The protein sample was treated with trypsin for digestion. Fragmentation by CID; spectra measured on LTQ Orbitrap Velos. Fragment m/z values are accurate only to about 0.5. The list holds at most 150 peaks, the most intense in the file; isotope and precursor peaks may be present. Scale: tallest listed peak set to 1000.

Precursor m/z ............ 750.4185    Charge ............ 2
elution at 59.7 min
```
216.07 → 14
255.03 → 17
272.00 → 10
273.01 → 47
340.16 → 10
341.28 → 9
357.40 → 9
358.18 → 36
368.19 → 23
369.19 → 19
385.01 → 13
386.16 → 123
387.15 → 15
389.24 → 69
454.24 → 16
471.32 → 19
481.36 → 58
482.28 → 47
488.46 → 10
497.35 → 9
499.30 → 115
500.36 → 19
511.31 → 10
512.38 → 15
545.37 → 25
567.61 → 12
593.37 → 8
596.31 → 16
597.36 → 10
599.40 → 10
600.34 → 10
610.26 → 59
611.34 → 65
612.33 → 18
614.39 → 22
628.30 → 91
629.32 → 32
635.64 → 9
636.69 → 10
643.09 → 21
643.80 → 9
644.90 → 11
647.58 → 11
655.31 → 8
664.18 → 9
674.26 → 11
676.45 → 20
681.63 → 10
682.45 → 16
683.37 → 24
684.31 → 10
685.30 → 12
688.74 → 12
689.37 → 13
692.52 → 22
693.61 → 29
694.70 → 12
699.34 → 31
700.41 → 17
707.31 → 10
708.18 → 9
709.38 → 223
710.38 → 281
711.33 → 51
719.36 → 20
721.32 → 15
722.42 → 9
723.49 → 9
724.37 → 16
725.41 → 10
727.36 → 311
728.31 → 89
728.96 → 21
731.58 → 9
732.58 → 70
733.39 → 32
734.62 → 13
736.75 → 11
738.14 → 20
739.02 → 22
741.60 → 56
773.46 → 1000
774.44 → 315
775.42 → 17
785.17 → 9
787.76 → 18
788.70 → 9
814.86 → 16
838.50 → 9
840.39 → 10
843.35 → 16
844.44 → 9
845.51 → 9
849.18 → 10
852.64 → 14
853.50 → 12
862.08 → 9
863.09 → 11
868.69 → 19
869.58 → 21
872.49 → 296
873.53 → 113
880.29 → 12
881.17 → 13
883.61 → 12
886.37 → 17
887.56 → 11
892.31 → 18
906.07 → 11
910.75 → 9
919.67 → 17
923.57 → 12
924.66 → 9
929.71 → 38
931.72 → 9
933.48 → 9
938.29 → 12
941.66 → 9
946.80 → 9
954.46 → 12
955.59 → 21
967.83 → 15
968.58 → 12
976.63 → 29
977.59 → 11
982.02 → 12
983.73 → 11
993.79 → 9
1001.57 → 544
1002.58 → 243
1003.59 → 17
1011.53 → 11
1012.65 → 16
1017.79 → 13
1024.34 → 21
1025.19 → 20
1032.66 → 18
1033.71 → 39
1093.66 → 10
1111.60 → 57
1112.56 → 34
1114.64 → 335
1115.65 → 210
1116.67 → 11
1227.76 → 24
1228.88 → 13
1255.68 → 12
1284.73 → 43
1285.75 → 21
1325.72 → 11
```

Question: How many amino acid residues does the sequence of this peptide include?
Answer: 14 residues.

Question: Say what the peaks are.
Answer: 389.24 = y3 | 545.37 = y5 | 773.46 = y7 | 872.49 = y8 | 1001.57 = y9 | 1114.64 = y10 | 1227.76 = y11 | 614.39 = y11 2+ | 1284.73 = y12 | 643.09 = y12 2+ | 693.61 = y13 2+ | 273.01 = b3 | 386.16 = b4 | 499.30 = b5 | 628.30 = b6 | 727.36 = b7 | 955.59 = b9 | 1111.60 = b11 | 368.19 = b4-H2O | 481.36 = b5-H2O | 610.26 = b6-H2O | 611.34 = b6-NH3 | 709.38 = b7-H2O | 710.38 = b7-NH3 | 358.18 = a4 | 699.34 = a7 | 741.60 = parent-H2O 2+ | 387.15 = b4 isotope | 500.36 = b5 isotope | 612.33 = b6-NH3 isotope | 629.32 = b6 isotope | 711.33 = b7-NH3 isotope | 728.31 = b7 isotope | 774.44 = y7 isotope | 873.53 = y8 isotope | 1002.58 = y9 isotope | 1112.56 = b11 isotope | 1115.65 = y10 isotope | 1228.88 = y11 isotope | 1285.75 = y12 isotope

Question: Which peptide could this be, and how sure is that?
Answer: NTGLIEVPMGVTLR (confidence 0.99)

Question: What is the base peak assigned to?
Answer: m/z 773.46 is y7: the last 7 residues (PMGVTLR), charge 1+.

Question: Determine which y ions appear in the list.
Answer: y3, y5, y7, y8, y9, y10, y11, y12 and y13.

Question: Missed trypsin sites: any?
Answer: No missed sites.